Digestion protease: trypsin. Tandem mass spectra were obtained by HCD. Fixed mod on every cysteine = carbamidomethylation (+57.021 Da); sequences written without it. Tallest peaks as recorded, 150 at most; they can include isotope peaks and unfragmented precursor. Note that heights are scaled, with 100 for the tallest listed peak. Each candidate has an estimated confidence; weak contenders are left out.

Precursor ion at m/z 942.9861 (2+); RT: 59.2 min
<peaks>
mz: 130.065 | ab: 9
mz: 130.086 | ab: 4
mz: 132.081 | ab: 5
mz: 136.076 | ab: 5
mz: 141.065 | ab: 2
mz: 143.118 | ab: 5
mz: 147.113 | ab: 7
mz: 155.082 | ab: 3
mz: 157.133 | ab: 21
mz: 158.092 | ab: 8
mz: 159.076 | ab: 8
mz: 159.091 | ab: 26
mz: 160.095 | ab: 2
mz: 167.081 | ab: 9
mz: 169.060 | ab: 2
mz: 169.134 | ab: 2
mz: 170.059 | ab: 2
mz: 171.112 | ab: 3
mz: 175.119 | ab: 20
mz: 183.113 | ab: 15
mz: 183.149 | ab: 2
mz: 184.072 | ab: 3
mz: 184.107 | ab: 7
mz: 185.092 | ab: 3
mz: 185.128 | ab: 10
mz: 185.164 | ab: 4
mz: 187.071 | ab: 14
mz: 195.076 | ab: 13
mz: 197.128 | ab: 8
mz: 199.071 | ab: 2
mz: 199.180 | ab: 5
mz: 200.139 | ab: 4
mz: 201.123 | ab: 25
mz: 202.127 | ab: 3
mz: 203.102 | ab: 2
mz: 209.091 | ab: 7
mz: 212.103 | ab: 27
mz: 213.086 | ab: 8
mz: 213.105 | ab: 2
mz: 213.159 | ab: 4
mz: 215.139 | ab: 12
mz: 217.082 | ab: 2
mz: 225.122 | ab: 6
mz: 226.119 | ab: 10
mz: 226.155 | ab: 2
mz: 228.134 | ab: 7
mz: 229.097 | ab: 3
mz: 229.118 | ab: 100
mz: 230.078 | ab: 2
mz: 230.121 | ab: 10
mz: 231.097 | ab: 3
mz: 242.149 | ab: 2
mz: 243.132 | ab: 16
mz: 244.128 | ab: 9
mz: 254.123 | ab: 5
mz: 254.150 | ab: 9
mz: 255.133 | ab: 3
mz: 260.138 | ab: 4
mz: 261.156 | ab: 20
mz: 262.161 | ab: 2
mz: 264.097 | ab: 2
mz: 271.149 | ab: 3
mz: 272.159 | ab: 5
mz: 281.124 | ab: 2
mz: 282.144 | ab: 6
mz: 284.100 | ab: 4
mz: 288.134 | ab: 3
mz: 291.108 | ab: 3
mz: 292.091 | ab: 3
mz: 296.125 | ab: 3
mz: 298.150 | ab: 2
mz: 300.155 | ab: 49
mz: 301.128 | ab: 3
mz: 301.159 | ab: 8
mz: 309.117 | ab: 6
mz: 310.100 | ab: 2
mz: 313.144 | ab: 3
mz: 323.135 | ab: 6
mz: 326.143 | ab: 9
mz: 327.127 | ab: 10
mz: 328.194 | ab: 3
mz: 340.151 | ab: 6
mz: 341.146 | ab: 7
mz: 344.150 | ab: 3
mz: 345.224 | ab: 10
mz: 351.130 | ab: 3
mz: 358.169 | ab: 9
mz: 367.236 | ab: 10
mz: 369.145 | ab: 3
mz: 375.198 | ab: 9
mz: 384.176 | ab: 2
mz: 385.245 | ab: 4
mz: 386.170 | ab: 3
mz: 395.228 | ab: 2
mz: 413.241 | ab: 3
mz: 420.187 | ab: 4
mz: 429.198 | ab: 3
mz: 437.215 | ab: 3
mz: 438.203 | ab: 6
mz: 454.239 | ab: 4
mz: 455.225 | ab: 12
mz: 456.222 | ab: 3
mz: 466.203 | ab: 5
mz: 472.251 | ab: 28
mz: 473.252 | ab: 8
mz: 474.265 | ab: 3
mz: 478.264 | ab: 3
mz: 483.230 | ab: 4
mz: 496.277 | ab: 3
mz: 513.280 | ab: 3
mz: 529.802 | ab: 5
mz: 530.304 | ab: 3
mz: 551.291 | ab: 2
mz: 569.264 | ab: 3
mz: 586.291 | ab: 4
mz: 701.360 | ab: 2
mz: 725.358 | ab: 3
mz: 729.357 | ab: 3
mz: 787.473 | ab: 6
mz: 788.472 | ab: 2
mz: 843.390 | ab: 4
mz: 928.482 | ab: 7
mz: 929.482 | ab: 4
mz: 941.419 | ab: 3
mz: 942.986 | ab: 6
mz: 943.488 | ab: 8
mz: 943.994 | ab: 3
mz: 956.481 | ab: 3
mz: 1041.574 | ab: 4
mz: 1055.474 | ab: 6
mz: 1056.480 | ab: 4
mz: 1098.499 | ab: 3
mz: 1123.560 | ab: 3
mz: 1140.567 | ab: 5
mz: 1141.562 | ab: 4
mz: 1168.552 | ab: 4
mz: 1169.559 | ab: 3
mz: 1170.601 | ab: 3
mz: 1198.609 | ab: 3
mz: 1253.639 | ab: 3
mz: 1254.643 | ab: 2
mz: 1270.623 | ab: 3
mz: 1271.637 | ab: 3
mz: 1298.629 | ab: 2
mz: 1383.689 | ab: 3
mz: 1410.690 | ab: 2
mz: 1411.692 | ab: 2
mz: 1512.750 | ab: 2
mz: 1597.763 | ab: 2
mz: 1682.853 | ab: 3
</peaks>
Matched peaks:
175.119: y1
345.224: y3
474.265: y4
787.473: y7
529.802: y9++
169.060: b2
282.144: b3
395.228: b4
496.277: b5
1098.499: b10
1298.629: b12
1597.763: b15
158.092: y1-NH3
328.194: y3-NH3
1041.574: y9-NH3
478.264: b5-H2O
483.230: b9-H2O++
141.065: a2
254.150: a3
367.236: a4
1270.623: a12
942.986: prec++
530.304: y9++ isotope
788.472: y7 isotope
943.488: prec++ isotope
943.994: prec++ 2nd isotope
1271.637: a12 isotope
Peptide call: [Gln->pyro-Glu]-QGLITESDRDSIIEGLR
Estimated confidence: fairly high
PTMs: cyclisation to pyroglutamate on the N-terminus
Elemental formula: C79H133N23O30
Calculated mass: 1883.9589 Da
Precursor mass error: -0.6 ppm
Share of listed intensity explained: 14%
Cleavages seen: 11 of 16
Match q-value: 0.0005
Neutral mass: 1883.958 Da